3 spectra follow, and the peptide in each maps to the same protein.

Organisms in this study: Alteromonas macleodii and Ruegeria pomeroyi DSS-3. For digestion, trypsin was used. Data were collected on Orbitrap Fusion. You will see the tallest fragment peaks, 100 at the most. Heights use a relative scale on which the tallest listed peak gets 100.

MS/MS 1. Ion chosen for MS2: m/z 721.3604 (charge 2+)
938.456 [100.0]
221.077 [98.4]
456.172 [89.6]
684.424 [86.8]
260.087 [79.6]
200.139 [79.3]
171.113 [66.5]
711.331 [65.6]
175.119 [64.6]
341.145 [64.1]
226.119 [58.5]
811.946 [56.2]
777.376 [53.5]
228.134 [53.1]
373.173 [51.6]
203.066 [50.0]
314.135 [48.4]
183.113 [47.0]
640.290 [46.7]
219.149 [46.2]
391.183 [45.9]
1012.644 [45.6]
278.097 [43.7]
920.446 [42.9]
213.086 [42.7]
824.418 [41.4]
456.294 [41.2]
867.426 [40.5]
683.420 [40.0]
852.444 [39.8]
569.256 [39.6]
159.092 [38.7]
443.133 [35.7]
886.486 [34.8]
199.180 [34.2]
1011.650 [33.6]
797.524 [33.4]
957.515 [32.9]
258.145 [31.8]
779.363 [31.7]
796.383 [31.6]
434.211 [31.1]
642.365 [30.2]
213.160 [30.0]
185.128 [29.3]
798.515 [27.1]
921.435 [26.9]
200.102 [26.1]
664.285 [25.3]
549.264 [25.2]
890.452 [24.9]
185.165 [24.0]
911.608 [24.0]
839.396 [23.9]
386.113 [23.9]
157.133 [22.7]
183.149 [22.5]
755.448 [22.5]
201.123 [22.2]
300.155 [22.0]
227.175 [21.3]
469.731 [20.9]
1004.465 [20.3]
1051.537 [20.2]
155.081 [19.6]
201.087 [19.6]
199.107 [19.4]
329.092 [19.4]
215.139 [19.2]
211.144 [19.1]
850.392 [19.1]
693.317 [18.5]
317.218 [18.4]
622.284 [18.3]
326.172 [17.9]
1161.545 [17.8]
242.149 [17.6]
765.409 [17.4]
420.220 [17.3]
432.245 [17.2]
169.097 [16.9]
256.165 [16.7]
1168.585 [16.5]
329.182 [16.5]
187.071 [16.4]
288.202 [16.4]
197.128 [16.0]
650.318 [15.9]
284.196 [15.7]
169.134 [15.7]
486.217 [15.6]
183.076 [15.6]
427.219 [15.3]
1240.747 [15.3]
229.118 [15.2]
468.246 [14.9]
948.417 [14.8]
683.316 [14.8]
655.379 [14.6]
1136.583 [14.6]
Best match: QVPQDDLAAILGSD 99%
Assignments:
m/z 221.08: y2
m/z 278.10: y3
m/z 391.18: y4
m/z 228.13: b2
m/z 796.38: b7
m/z 867.43: b8
m/z 938.46: b9
m/z 1051.54: b10
m/z 203.07: y2-H2O
m/z 260.09: y3-H2O
m/z 373.17: y4-H2O
m/z 779.36: b7-NH3
m/z 850.39: b8-NH3
m/z 920.45: b9-H2O
m/z 921.44: b9-NH3
m/z 200.14: a2
m/z 256.17: internal-LAA
m/z 258.15: internal-LGS
m/z 284.20: internal-ILG
m/z 300.16: internal-DLA
m/z 341.15: internal-PQD
m/z 456.17: internal-PQDD
m/z 569.26: internal-PQDDL
m/z 640.29: internal-PQDDLA

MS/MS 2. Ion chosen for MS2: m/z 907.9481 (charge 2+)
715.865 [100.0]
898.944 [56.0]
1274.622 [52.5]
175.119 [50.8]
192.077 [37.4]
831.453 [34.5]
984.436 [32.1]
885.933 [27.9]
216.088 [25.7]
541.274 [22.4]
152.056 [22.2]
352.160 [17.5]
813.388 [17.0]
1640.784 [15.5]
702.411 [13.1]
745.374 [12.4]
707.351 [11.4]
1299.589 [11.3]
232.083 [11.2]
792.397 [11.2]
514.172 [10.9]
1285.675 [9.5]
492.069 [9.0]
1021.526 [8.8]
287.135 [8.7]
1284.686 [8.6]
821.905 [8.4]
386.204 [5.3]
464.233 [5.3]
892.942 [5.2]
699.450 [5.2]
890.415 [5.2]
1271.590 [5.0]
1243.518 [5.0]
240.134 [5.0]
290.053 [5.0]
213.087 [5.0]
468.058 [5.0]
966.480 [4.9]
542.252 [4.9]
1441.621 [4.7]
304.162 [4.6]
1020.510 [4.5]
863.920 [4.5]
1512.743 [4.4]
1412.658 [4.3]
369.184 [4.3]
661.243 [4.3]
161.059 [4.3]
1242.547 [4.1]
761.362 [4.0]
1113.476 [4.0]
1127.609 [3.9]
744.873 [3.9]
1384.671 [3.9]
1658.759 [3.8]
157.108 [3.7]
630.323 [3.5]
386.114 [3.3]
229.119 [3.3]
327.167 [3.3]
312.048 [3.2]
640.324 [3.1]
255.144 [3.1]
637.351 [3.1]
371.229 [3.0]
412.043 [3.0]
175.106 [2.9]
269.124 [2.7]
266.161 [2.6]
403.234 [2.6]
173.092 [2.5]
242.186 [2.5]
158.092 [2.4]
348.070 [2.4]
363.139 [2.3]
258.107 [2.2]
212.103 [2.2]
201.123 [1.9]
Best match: ATPDRPSGSDESVIVER 99%
Assignments:
m/z 175.12: y1
m/z 304.16: y2
m/z 403.23: y3
m/z 702.41: y6
m/z 831.45: y7
m/z 1274.62: y12
m/z 715.87: y13++
m/z 821.91: y15++
m/z 173.09: b2
m/z 541.27: b5
m/z 984.44: b10
m/z 1113.48: b11
m/z 1299.59: b13
m/z 1412.66: b14
m/z 1640.78: b16
m/z 157.11: y1-H2O
m/z 158.09: y1-NH3
m/z 287.14: y2-NH3
m/z 386.20: y3-NH3
m/z 813.39: y15-NH3++
m/z 863.92: y16-NH3++
m/z 707.35: b7-H2O
m/z 1271.59: a13
m/z 1384.67: a14
m/z 898.94: p-H2O++
m/z 201.12: internal-VE-CO
m/z 213.09: internal-PD
m/z 229.12: internal-VE

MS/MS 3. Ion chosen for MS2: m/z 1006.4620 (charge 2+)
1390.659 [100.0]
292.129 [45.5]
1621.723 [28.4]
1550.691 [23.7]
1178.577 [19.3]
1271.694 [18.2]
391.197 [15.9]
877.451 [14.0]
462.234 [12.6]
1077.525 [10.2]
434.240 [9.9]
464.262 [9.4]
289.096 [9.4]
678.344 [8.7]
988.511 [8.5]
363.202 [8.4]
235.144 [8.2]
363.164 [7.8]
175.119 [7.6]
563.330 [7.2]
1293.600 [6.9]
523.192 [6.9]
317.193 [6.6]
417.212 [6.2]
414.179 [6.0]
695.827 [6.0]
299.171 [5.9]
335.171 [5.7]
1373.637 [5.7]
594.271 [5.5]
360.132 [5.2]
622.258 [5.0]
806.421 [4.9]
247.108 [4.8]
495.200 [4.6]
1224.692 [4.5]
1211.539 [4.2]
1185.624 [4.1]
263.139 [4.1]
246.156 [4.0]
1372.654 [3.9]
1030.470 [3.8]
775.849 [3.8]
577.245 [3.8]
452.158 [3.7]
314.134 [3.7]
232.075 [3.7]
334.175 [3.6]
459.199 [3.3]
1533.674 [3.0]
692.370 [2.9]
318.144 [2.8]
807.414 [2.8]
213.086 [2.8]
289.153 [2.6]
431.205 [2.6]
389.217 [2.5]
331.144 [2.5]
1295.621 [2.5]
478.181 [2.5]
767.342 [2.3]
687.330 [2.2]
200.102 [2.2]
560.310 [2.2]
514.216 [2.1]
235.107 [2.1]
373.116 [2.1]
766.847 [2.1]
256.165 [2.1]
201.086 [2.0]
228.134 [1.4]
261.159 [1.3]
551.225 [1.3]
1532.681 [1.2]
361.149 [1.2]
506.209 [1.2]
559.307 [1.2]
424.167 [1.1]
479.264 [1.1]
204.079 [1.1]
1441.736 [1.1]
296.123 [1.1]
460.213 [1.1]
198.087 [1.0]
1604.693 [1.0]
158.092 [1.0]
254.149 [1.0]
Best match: GAYVAC[Carbamidomethyl]PDTAEANEVFAAR 99%
Assignments:
m/z 175.12: y1
m/z 246.16: y2
m/z 317.19: y3
m/z 464.26: y4
m/z 563.33: y5
m/z 692.37: y6
m/z 806.42: y7
m/z 877.45: y8
m/z 1077.53: y10
m/z 1178.58: y11
m/z 1293.60: y12
m/z 1390.66: y13
m/z 695.83: y13++
m/z 1550.69: y14
m/z 775.85: y14++
m/z 1621.72: y15
m/z 292.13: b3
m/z 391.20: b4
m/z 462.23: b5
m/z 622.26: b6
m/z 158.09: y1-NH3
m/z 1372.65: y13-H2O
m/z 1373.64: y13-NH3
m/z 1532.68: y14-H2O
m/z 1533.67: y14-NH3
m/z 766.85: y14-H2O++
m/z 767.34: y14-NH3++
m/z 1604.69: y15-NH3
m/z 363.20: a4
m/z 434.24: a5
m/z 594.27: a6
m/z 201.09: internal-AE
m/z 204.08: internal-AC[Carbamidomethyl]-CO
m/z 213.09: internal-PD
m/z 232.08: internal-AC[Carbamidomethyl]
m/z 235.11: internal-AY
m/z 235.14: internal-YV-CO
m/z 263.14: internal-YV
m/z 296.12: internal-PDT-H2O
m/z 314.13: internal-PDT
m/z 331.14: internal-VAC[Carbamidomethyl]
m/z 334.18: internal-AYV
m/z 373.12: internal-C[Carbamidomethyl]PD
m/z 389.22: internal-VFAA
m/z 514.22: internal-PDTAE

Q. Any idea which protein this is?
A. Transcriptional regulator, GntR family (SPOA0301, Q5LKS8, Ruegeria pomeroyi).

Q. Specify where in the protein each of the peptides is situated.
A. ATPDRPSGSDESVIVER (11-27), GAYVACPDTAEANEVFAAR (79-97), QVPQDDLAAILGSD (226-239).

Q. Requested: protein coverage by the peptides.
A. Out of 239 residues, 50; that is 21%.